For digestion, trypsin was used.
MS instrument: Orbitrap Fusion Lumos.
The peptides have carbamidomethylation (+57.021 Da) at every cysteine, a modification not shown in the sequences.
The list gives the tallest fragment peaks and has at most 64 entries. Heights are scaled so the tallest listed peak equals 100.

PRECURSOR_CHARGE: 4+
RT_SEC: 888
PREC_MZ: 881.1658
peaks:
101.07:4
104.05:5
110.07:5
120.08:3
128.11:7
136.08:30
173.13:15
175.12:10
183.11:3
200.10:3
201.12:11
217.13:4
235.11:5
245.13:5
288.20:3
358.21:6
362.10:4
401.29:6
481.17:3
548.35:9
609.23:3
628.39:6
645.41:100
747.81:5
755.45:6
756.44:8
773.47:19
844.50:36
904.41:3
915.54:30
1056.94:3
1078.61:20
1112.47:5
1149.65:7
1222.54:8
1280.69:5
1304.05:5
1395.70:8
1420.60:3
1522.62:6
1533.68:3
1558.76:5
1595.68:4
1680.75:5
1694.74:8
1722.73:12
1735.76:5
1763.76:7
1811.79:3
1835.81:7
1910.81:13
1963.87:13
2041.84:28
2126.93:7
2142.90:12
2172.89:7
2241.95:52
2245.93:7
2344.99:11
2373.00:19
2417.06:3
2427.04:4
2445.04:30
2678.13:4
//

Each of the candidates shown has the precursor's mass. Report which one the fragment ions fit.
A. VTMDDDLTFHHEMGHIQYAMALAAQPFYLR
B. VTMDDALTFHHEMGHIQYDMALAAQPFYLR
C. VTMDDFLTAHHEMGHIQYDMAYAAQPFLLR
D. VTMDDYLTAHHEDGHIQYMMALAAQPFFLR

Option C: VTMDDFLTAHHEMGHIQYDMAYAAQPFLLR.

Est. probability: 99%
Peak identities:
645.41: y5
2241.95: b19
844.50: y7
915.54: y8
136.08: immonium Y
1078.61: y9
773.47: y6
2373.00: b20
173.13: a2
1963.87: b17
1722.73: b15
201.12: b2
175.12: y1
548.35: y4
1694.74: a15
1395.70: y12
1222.54: b21(2+)
756.44: y6-NH3
2126.93: b18
1835.81: b16
1149.65: y10
628.39: y5-NH3
358.21: internal-PFL
401.29: y3
1558.76: y13
245.13: internal-PF
1112.47: b19-H2O(2+)
104.05: immonium M
1304.05: b22(2+)
1280.69: y11
235.11: internal-AY
110.07: immonium H
101.07: immonium Q
362.10: internal-MDD
217.13: internal-PF-CO
2427.04: b21-NH3
2678.13: b23
288.20: y2
481.17: internal-YDMA
120.08: immonium F
200.10: internal-AQ
183.11: b2-H2O